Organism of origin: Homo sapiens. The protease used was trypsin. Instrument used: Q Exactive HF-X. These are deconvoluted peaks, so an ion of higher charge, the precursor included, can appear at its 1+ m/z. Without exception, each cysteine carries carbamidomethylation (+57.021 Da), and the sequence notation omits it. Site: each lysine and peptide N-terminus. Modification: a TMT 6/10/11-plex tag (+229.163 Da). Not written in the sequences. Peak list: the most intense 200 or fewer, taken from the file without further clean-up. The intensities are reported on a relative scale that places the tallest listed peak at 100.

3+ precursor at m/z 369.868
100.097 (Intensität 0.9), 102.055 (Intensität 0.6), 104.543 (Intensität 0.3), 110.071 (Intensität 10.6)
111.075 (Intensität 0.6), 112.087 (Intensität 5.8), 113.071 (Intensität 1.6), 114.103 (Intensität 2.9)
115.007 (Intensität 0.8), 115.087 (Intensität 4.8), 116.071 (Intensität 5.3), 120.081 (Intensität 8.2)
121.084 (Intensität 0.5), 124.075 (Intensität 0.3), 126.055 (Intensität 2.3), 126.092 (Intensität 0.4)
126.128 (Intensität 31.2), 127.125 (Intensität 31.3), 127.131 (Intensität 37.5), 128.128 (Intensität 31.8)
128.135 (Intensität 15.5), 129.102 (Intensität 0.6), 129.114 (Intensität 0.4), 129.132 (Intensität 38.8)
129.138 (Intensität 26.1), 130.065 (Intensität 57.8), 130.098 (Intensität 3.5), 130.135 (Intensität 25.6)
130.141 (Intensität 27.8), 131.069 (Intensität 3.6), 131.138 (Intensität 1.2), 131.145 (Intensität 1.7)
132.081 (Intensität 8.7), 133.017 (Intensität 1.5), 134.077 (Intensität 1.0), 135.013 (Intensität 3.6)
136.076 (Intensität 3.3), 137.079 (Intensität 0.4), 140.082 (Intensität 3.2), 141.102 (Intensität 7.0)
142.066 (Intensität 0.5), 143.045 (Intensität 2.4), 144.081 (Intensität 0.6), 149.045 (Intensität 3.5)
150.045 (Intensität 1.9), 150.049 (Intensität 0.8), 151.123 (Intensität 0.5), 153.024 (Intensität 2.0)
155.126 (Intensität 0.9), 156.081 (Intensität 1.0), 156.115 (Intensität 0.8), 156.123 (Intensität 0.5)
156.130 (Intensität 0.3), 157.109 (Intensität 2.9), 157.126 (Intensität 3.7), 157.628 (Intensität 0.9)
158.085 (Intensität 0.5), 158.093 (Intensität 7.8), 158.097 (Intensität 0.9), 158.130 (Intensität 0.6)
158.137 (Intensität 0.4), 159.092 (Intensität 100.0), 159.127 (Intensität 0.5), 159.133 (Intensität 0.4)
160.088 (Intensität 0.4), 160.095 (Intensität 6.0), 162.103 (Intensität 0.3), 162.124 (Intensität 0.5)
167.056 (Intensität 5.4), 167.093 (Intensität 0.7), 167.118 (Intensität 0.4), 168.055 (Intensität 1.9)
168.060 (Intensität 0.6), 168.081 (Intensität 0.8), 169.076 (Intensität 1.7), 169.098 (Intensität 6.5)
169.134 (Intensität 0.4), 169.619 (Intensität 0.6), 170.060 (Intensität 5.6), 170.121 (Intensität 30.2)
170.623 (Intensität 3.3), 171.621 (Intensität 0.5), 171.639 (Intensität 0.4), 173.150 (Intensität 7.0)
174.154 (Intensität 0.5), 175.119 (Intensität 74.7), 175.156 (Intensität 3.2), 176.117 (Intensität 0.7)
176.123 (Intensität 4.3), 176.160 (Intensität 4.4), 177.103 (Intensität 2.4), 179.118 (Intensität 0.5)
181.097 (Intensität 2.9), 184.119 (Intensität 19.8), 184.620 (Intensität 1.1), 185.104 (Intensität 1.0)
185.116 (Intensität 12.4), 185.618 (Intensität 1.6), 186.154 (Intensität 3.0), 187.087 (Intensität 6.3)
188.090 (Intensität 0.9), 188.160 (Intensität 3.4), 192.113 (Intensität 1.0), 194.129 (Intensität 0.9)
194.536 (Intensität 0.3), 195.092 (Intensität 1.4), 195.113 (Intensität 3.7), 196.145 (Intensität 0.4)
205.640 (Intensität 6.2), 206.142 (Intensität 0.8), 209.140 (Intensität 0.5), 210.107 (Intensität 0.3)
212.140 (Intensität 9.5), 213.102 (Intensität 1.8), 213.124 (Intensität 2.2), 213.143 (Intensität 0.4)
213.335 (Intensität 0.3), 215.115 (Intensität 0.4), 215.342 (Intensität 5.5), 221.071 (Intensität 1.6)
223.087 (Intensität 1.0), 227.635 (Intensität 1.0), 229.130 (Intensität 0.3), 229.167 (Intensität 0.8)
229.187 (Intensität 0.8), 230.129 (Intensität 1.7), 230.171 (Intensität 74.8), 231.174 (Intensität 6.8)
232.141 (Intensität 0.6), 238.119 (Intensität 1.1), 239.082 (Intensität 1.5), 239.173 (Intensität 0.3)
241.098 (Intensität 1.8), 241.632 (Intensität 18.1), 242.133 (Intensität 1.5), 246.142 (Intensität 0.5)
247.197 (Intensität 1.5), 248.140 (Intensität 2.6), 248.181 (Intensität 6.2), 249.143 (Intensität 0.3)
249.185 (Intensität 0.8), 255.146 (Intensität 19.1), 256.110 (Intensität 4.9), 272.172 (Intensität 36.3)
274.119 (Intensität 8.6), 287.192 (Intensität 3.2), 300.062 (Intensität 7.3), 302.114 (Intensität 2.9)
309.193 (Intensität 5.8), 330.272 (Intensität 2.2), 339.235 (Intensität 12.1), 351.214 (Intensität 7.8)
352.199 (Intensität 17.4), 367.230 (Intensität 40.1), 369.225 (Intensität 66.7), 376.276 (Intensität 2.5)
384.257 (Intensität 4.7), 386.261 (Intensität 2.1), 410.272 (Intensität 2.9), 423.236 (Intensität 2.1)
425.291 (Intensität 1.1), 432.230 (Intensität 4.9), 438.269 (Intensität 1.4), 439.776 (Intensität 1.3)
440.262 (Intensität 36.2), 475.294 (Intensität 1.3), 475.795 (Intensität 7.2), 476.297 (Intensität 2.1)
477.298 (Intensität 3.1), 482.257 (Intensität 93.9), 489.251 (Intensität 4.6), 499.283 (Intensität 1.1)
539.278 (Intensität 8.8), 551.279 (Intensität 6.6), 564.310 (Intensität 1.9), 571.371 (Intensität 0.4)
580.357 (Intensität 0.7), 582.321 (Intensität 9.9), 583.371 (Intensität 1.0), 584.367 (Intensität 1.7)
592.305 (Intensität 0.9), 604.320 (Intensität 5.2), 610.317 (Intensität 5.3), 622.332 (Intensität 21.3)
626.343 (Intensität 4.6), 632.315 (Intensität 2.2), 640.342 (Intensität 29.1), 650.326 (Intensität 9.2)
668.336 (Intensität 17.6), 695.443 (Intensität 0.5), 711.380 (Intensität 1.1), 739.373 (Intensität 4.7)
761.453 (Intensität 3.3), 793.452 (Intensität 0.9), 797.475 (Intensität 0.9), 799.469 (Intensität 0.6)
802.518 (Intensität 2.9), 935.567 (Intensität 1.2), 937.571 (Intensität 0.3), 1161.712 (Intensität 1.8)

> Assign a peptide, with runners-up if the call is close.
HDWAPPR
Probability: 0.98
Alternatives: n/a

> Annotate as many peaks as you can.
159.092: imm(W)
482.257: b2+
230.171: tag ion
175.119: y1+
367.230: b1+
129.132: reporter
127.131: reporter
272.172: y2+
440.262: y4+
128.128: reporter
127.125: reporter
126.128: reporter
640.342: a3+
130.141: reporter
129.138: reporter
130.135: reporter
184.119: b1++
255.146: y2-NH3+
241.632: b2++
668.336: b3+
352.199: y3-NH3+
128.135: reporter
185.116: y3++
339.235: a1+
110.071: imm(H)
650.326: b3-H2O+
274.119: internal-DW-CO
158.093: y1-NH3+
351.214: y3-H2O+
141.102: internal-AP-CO
231.174: tag ion isotope
169.098: internal-AP
112.087: imm(R-NH3)
739.373: b4+
626.343: y5+
176.123: y1+ isotope
195.113: internal-PP
302.114: internal-DW
157.109: y1-H2O+
423.236: y4-NH3+
131.145: reporter
185.618: y3++ isotope
242.133: b2++ isotope
131.138: reporter
711.380: a4+
184.620: b1++ isotope
111.075: imm(H) isotope
167.118: internal-PP-CO
129.114: imm(R)

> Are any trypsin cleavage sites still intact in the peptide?
No site was missed.

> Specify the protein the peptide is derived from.
Zinc finger protein 608 (ZNF608, Q9ULD9), residues 411 to 417 (not unique: other genes encoding it, 1).